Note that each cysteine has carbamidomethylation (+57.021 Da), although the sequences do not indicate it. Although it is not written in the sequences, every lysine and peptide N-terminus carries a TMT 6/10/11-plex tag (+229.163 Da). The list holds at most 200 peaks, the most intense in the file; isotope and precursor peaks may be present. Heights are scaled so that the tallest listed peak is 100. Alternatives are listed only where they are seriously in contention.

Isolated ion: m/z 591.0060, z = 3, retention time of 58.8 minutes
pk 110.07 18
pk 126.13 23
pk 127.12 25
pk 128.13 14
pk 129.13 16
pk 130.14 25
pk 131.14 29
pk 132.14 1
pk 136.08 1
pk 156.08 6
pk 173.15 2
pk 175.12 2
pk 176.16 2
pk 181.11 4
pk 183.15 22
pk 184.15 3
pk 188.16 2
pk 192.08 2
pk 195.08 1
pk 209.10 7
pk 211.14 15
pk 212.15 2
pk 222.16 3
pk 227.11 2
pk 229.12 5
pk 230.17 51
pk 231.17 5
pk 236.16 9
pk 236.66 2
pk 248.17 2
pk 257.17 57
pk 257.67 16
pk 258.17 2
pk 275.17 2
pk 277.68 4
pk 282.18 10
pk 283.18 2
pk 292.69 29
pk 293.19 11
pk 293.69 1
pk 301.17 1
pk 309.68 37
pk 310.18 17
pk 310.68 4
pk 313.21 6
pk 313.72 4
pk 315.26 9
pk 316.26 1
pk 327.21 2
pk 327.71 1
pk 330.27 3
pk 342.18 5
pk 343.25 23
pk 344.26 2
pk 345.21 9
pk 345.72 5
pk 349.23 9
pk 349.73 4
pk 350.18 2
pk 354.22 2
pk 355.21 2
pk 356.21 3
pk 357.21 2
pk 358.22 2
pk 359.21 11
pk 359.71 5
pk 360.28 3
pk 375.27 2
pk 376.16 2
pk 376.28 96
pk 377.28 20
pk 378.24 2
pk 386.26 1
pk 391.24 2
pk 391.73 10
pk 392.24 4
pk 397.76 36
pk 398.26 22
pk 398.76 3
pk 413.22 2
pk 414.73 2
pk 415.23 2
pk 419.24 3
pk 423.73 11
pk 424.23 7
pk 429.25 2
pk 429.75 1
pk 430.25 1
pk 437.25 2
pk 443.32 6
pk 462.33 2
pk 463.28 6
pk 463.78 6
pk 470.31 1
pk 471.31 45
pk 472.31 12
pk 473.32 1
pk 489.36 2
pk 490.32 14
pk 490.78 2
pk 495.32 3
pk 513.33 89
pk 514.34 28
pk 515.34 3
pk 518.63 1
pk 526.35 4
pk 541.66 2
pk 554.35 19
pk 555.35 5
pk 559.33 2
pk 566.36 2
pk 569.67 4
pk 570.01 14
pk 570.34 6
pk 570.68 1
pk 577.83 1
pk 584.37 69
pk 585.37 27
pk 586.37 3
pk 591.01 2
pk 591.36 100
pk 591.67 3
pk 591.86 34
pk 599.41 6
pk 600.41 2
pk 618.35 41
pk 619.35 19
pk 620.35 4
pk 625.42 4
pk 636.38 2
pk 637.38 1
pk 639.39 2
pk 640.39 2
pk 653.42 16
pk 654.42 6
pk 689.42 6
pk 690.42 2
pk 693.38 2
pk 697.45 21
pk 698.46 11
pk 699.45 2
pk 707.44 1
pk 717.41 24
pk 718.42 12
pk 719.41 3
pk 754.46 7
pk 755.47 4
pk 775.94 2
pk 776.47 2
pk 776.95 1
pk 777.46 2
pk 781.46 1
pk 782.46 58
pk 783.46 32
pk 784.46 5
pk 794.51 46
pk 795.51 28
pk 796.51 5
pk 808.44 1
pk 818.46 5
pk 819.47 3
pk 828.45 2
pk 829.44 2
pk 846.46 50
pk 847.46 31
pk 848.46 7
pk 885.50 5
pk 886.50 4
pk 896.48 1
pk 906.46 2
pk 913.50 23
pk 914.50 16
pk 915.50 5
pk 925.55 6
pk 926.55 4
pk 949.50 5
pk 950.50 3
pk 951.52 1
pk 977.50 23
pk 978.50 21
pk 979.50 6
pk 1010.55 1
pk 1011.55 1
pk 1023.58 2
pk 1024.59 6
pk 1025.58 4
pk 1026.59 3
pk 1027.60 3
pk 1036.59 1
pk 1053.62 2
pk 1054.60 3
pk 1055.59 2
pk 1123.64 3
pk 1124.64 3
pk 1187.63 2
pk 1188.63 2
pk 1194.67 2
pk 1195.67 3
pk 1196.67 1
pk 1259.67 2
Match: LQM(ox)VEMPLAHK (99%)
Chemical formula: C73[13C]8H137N17[15N]2O20S2 | Monoisotopic mass: 1769.9938 Da | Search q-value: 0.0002 | Species: Mus musculus
Interpreted peaks:
376.28 y1
513.33 y2
584.37 y3
782.46 b5-CH4SO
257.17 y2++
230.17 cleaved tag
846.46 b5
794.51 y5
471.31 b2
618.35 b3
397.76 y5++
783.46 b5-CH4SO M+1
847.46 b5 M+1
292.69 y3++
131.14 reporter ion
514.34 y2 M+1
795.51 y5 M+1
585.37 y3 M+1
130.14 reporter ion
127.12 reporter ion
717.41 b4
343.25 b1
977.50 b6
126.13 reporter ion
913.50 b6-CH4SO
398.26 y5++ M+1
183.15 PL-CO internal
978.50 b6 M+1
697.45 y4
377.28 y1 M+1
619.35 b3 M+1
554.35 b3-CH4SO
110.07 imm(H)
914.50 b6-CH4SO M+1
257.67 y2++ M+1
129.13 reporter ion
653.42 b4-CH4SO
211.14 PL internal
128.13 reporter ion
718.42 b4 M+1
472.31 b2 M+1
293.19 y3++ M+1
698.46 y4 M+1
282.18 PLA internal
315.26 a1
349.23 y4++
209.10 AH internal
848.46 b5 M+2
654.42 b4-CH4SO M+1
689.42 a4
979.50 b6 M+2
463.78 y6++ M+1
925.55 y6
463.28 y6++
443.32 a2
555.35 b3-CH4SO M+1
229.12 VE internal
796.51 y5 M+2
784.46 b5-CH4SO M+2
342.18 MPL internal
818.46 a5
949.50 a6
915.50 b6-CH4SO M+2
231.17 cleaved tag M+1
349.73 y4++ M+1
620.35 b3 M+2
181.11 AH-CO internal
569.67 prec-CH4SO+++
926.55 y6 M+1
495.32 y2-H2O
184.15 PL-CO internal M+1
398.76 y5++ M+2
419.24 PLAH internal
950.50 a6 M+1
819.47 a5 M+1
1124.64 b8-CH4SO M+1
515.34 y2 M+2
1123.64 b8-CH4SO
586.37 y3 M+2
719.41 b4 M+2
1054.60 y7
258.17 y2++ M+2
1194.67 b9-CH4SO
344.26 b1 M+1
690.42 a4 M+1
212.15 PL internal M+1
699.45 y4 M+2
1187.63 b8
283.18 PLA internal M+1
1188.63 b8 M+1
566.36 y3-H2O
1055.59 y7 M+1
828.45 b5-H2O
591.01 prec+++
829.44 b5-H2O M+1
413.22 MPLA internal
293.69 y3++ M+2
132.14 reporter ion M+1
316.26 a1 M+1
1011.55 b7-CH4SO M+1
1010.55 b7-CH4SO
473.32 b2 M+2

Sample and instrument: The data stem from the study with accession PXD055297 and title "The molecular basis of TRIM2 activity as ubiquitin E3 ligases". The study's record names Homo sapiens and Mus musculus. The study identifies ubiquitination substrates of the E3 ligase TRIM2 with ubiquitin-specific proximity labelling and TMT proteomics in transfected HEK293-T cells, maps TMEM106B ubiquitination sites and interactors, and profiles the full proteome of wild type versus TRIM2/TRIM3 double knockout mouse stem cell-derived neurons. Sample conditions: method: TMT isobaric labelling, high pH reversed-phase fractionation, nanoLC-MS/MS DDA; fraction: fraction 3. The digestion used trypsin. Frag. method: HCD.